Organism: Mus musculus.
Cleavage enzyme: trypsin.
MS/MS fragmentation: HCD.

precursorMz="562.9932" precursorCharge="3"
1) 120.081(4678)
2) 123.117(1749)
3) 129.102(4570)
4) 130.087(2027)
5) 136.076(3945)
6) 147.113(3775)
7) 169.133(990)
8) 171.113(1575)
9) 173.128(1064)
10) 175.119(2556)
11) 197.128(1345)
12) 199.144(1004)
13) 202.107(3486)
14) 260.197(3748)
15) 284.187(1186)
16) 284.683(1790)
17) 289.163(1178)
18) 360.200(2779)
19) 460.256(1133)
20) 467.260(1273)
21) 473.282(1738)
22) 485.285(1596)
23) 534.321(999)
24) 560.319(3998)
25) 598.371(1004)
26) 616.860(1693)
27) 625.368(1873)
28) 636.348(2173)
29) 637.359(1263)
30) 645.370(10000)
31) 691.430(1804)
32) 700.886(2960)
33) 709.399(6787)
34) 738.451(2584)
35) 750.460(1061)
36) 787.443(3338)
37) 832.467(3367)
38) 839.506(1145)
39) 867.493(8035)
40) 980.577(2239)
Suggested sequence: LGVQGLSISGYLRPAR, probability 99%
Explained intensity: 36%
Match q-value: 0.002
Residues whose order the peaks leave open: S7-I8, S9-A15
Ions assigned: [(136.076, "imm Y"), (171.113, "b2"), (175.119, "y1"), (460.256, "y8²⁺"), (560.319, "y10²⁺"), (616.860, "y11²⁺"), (645.370, "y12²⁺"), (700.886, "y13-NH3²⁺"), (709.399, "y13²⁺"), (787.443, "y15²⁺")]